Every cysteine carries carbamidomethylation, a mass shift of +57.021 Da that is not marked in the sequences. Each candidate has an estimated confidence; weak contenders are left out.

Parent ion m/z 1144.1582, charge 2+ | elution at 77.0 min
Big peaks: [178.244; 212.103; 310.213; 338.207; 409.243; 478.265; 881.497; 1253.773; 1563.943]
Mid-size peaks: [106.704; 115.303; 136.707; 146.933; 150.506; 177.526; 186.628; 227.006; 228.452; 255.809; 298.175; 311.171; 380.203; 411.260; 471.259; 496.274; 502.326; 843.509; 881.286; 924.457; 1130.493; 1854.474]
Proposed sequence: [Gln->pyro-Glu]-QLIASLDPNVPSLIILDEILK - 90%
Elemental formula: C106H179N23O32 | Monoisotopic mass: 2286.3087 Da | Precursor error: -3.0 ppm | Matched intensity: 57% | Bond coverage: 7 of 20 | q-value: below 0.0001 | Order taken from the database: Q1-I3, L6-D7, P8-V10, P11-I14, I15-D17, E18-K21
Marked peaks: 1253.773 is y11+, 338.207 is b3+, 212.103 is internal-PN, 478.265 is b5-H2O+, 310.213 is a3+, 1563.943 is y14+, 409.243 is b4+, 502.326 is y4+, 411.260 is internal-PSLI, 311.171 is internal-PNV, 843.509 is y7+, 496.274 is b5+, 298.175 is internal-PSL

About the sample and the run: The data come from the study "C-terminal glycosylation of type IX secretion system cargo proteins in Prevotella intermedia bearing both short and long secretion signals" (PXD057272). Sample: Prevotella intermedia ATCC 25611 = DSM 20706. Anaerobic culture 24 h; membrane, vesicle and culture fluid fractions; partial TFMS deglycosylation; SDS-PAGE into 12 gel segments, in-gel trypsin digestion; nanoLC-MS/MS on Orbitrap Fusion Lumos with FAIMS (-25/-45 V), HCD and targeted CID. The sample: strain: ATCC 25611; medium: brain-heart infusion and tryptic soy broth with hemin, vitamin K and cysteine; time: 24 h growth. Peptides were generated by digestion with trypsin. Which instrument? Orbitrap Fusion Lumos.